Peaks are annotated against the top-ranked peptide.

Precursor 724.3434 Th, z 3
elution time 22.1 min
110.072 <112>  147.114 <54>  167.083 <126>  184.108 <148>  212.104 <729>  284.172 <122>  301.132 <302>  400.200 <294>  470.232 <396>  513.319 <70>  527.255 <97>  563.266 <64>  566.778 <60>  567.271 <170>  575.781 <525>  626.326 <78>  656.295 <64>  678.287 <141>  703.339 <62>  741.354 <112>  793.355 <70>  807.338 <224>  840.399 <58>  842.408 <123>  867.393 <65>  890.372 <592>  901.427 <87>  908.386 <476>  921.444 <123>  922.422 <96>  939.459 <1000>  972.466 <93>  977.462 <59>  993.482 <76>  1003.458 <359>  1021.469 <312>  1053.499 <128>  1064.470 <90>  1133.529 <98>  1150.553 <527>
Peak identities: 110.072 [imm. H]; 147.114 [y1]; 184.108 [int PN-CO]; 212.104 [int PN]; 284.172 [y2]; 301.132 [b2]; 400.200 [b3]; 470.232 [y8^2+]; 527.255 [y9^2+]; 563.266 [b4]; 566.778 [y10-H2O^2+]; 567.271 [y10-NH3^2+]; 575.781 [y10^2+]; 626.326 [y5]; 656.295 [int PTDENV]; 678.287 [b5]; 741.354 [y6]; 807.338 [b6]; 842.408 [y7]; 890.372 [b7-H2O]; 908.386 [b7]; 921.444 [y8-H2O]; 922.422 [y8-NH3]; 939.459 [y8]; 1003.458 [b8-H2O]; 1021.469 [b8]; 1053.499 [y9]; 1133.529 [y10-NH3]; 1150.553 [y10]
Top candidate: YHVYDETIPNPTDENVHK
Match probability: 0.99
PTMs: none
Chemical formula: C96H139N25O33
Calculated mass: 2169.9967 Da
Precursor mass error: +5.4 ppm
Share of listed intensity explained: 90%
Precursor neutral mass: 2170.008 Da

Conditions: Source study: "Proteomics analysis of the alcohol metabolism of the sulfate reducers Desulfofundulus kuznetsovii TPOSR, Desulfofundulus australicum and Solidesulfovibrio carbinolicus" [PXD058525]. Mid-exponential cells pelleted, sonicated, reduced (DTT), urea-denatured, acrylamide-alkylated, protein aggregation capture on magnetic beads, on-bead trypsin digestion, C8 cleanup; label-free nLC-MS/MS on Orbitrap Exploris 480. Conditions of this sample: material: cells; genotype: wild type; treatment: electron donor: methanol; dose: 20 mM; medium: sulfate basal medium with cobalt and vitamin B12; time: mid-exponential phase. Protein digestion was performed with trypsin. MS instrument: Orbitrap Exploris 480 | fragmentation: HCD.